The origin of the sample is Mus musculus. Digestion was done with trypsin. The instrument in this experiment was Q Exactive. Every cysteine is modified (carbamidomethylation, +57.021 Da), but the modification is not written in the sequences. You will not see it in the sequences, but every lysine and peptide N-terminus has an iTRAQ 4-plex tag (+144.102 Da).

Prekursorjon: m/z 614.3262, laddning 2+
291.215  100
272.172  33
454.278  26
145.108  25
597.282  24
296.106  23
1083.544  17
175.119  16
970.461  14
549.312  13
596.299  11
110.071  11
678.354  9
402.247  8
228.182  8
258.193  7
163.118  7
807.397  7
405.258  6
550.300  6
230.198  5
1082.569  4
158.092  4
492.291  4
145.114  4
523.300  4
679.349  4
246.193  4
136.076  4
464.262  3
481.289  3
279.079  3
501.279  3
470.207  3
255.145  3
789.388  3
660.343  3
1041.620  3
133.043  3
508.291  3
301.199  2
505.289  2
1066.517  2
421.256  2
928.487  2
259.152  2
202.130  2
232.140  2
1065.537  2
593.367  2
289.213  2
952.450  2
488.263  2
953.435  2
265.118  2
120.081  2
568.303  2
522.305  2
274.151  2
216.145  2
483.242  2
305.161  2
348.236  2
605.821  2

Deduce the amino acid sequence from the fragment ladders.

From precursor m/z 614.3262 and charge 2+, the neutral mass comes to 1226.638 Da.

Series: y; read from: C-terminus; start: water plus a proton (19.018):
y1 291.215: +272.197 = K(+144.10)
y2 405.258: +114.043 = N
y3 492.291: +87.033 = S
y4 549.312: +57.021 = G
y5 678.354: +129.042 = E
y6 807.397: +129.043 = E
y7 970.461: +163.064 = Y
Remainder from the last y ion to MH+: 257.18 = L/I with the terminal +144.10

Here is the b series, read from the N-terminus and starting from a proton (1.007):
b1 258.193: +257.186 = L/I with the terminal +144.10
b2 421.256: +163.063 = Y
b3 550.300: +129.044 = E
b4 679.349: +129.049 = E

With a calculated mass of 1226.639 Da, LYEEGSNK is the matched peptide. The ladders do not distinguish L from I.

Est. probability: 99%
Peaks accounted for: Y immonium (136.076) | whole tag (145.108) | a1 (230.198) | b1 (258.193) | y1 (291.215) | y2 (405.258) | b2 (421.256) | y3 (492.291) | a3 (522.305) | y4 (549.312) | b3 (550.300) | y5-H2O (660.343) | y5 (678.354) | b4 (679.349) | y6-H2O (789.388) | y6 (807.397) | y7-H2O (952.450) | y7-NH3 (953.435) | y7 (970.461)